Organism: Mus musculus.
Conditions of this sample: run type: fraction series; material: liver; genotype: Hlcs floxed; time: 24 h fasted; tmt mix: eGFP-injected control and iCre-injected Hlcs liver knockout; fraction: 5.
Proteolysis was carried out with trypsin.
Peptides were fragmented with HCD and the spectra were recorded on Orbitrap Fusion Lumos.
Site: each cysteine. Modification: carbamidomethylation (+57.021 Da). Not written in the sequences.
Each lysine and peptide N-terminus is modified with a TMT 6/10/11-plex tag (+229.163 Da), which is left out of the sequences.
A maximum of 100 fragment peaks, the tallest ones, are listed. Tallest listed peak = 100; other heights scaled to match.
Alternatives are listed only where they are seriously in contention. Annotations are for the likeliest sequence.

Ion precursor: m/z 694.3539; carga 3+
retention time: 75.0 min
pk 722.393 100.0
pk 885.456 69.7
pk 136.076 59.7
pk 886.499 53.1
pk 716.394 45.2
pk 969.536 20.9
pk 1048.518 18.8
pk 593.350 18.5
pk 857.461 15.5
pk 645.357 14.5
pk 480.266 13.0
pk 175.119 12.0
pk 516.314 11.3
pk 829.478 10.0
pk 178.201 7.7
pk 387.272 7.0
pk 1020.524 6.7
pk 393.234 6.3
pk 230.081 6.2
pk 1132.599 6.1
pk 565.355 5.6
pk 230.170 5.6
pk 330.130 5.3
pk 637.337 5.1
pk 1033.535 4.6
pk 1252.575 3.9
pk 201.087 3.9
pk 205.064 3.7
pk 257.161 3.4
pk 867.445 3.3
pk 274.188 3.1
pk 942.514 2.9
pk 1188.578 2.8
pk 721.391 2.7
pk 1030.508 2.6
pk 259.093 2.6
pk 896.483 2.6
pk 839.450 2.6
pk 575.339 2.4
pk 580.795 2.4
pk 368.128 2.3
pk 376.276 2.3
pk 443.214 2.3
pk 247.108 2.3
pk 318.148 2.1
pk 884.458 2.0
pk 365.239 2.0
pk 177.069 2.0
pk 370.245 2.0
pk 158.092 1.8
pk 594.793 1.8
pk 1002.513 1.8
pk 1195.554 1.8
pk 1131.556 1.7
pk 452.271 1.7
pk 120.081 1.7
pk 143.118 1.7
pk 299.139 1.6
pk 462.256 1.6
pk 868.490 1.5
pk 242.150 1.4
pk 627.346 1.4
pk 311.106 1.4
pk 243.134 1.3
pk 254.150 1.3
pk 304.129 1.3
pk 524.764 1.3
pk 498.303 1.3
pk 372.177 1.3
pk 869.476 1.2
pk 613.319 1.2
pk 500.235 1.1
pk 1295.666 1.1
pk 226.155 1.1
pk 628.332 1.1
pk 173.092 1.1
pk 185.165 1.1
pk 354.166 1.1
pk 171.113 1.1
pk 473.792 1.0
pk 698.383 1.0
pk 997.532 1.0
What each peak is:
| m/z | ion |
|---|---|
| 136.08 | imm Y |
| 143.12 | internal GL-CO |
| 158.09 | y1-NH3 |
| 171.11 | internal GL |
| 173.09 | internal AE-CO |
| 175.12 | y1 |
| 177.07 | internal M[Oxidation]G-CO |
| 201.09 | internal AE |
| 205.06 | internal M[Oxidation]G |
| 230.17 | cleaved tag |
| 242.15 | internal GLA |
| 243.13 | internal LE |
| 257.16 | y2-NH3 |
| 259.09 | internal EE |
| 274.19 | y2 |
| 311.11 | internal YM[Oxidation] |
| 318.15 | internal M[Oxidation]GL |
| 330.13 | internal AEE |
| 354.17 | internal EEL-H2O |
| 365.24 | a1 |
| 368.13 | internal YM[Oxidation]G |
| 370.25 | y3-NH3 |
| 372.18 | internal EEL |
| 387.27 | y3 |
| 393.23 | b1 |
| 443.21 | internal LAEE |
| 452.27 | a2 |
| 462.26 | b2-H2O |
| 480.27 | b2 |
| 498.30 | y4-H2O |
| 516.31 | y4 |
| 565.36 | a3 |
| 575.34 | b3-H2O |
| 593.35 | b3 |
| 627.35 | y5-H2O |
| 628.33 | y5-NH3 |
| 645.36 | y5 |
| 698.38 | y6-H2O |
| 716.39 | y6 |
| 722.39 | b4 |
| 829.48 | y7 |
| 857.46 | a5 |
| 867.45 | b5-H2O |
| 868.49 | y8-H2O |
| 869.48 | y8-NH3 |
| 885.46 | b5 |
| 886.50 | y8 |
| 969.54 | y9-CH4SO |
| 1020.52 | a6 |
| 1030.51 | b6-H2O |
| 1033.54 | y9 |
| 1048.52 | b6 |
| 1131.56 | b7-CH4SO |
| 1132.60 | y10-CH4SO |
| 1188.58 | b8-CH4SO |
| 1195.55 | b7 |
| 1252.58 | b8 |
| 1295.67 | y11-CH4SO |
Call: YSLEYYM[Oxidation]GLAEELVR
Chance of being right: 99%
Chemical formula: C92[13C]4H146N19[15N]O29S
Calculated monoisotopic mass: 2080.0390 Da
Error: +0.4 ppm
Share of listed intensity explained: 91%
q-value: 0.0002
Measured neutral mass: 2080.040 Da
Residues whose order the peaks leave open: none